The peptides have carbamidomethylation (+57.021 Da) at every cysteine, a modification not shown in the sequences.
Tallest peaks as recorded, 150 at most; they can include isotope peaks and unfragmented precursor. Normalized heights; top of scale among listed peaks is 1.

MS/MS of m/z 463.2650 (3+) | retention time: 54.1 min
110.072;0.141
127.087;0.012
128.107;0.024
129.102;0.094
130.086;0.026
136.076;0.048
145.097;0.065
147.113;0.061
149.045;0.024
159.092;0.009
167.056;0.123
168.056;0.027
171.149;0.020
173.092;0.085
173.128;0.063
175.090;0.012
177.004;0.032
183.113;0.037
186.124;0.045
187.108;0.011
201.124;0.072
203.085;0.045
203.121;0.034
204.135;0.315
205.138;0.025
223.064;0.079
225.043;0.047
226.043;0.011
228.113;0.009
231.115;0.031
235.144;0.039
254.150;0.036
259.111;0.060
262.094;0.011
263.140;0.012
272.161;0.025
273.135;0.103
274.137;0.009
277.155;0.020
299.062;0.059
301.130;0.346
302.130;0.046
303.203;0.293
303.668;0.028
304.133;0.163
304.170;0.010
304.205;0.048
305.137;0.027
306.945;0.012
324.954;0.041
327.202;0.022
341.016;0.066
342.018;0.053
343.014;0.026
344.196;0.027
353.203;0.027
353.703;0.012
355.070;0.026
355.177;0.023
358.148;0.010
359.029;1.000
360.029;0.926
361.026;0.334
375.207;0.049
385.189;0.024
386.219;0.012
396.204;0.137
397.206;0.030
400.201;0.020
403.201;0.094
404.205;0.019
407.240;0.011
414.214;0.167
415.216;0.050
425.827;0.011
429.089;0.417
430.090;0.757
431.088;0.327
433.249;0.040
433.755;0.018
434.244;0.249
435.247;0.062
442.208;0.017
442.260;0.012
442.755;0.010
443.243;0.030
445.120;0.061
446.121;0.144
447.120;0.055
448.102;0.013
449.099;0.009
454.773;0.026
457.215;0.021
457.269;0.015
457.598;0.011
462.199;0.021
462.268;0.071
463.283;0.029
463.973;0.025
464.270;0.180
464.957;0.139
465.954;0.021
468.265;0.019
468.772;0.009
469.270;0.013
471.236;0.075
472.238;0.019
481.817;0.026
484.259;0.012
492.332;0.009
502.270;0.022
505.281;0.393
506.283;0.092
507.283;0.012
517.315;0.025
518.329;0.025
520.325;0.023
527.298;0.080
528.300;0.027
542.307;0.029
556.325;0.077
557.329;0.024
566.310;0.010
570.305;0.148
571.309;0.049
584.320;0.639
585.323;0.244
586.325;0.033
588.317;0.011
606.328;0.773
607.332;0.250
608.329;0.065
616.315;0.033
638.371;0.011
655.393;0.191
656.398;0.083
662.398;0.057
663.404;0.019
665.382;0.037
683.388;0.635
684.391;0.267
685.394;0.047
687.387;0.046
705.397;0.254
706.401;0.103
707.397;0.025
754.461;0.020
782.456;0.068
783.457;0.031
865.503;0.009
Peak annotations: 147.11 -> y1 +K | 204.14 -> y2 +G | 303.20 -> y3 +V | 434.24 -> y4 +M | 505.28 -> y5 +A | 606.33 -> y6 +T | 303.67 -> y6++ | 705.40 -> y7 +V | 353.20 -> y7++ | 301.13 -> b2 +HY | 414.21 -> b3 +I | 527.30 -> b4 +L | 584.32 -> b5 +G | 683.39 -> b6 +V | 782.46 -> b7 +V | 442.26 -> b8++ +T | 129.10 -> y1-H2O | 130.09 -> y1-NH3 | 186.12 -> y2-H2O | 187.11 -> y2-NH3 | 588.32 -> y6-H2O | 687.39 -> y7-H2O | 344.20 -> y7-H2O++ | 396.20 -> b3-H2O | 566.31 -> b5-H2O | 665.38 -> b6-H2O | 433.25 -> b8-H2O++ | 273.14 -> a2 | 386.22 -> a3 | 556.33 -> a5 | 655.39 -> a6 | 754.46 -> a7 | 145.10 -> int TA-CO | 173.09 -> int TA | 173.13 -> int VT-CO | 175.09 -> int AM-CO | 183.11 -> int VT-H2O | 201.12 -> int VT | 203.09 -> int AM | 203.12 -> int MV-CO | 231.12 -> int MV | 254.15 -> int VTA-H2O | 272.16 -> int VTA | 277.16 -> int YI | 304.13 -> int TAM | 403.20 -> int VTAM | 110.07 -> imm H | 136.08 -> imm Y | 205.14 -> y2 13C | 274.14 -> a2 13C | 302.13 -> b2 13C | 304.17 -> y6++ 13C | 305.14 -> int TAM 13C | 353.70 -> y7++ 13C | 397.21 -> b3-H2O 13C | 404.21 -> int VTAM 13C | 415.22 -> b3 13C | 435.25 -> y4 13C | 506.28 -> y5 13C | 507.28 -> y5 13C2 | 528.30 -> b4 13C | 557.33 -> a5 13C | 585.32 -> b5 13C | 586.33 -> b5 13C2 | 607.33 -> y6 13C | 656.40 -> a6 13C | 684.39 -> b6 13C | 685.39 -> b6 13C2 | 706.40 -> y7 13C | 783.46 -> b7 13C
Top candidate: HYILGVVTAMVGK
Estimated probability: 99%
Modifications: none | Protein: Solute carrier family 22 member 16 (SLC22A16, Q86VW1) | Protein positions: 439-451 | Order not fixed by the main ion series: H1-Y2

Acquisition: Source organism: Homo sapiens. The peptides come from proteins digested with trypsin. Fragmentation was carried out by HCD.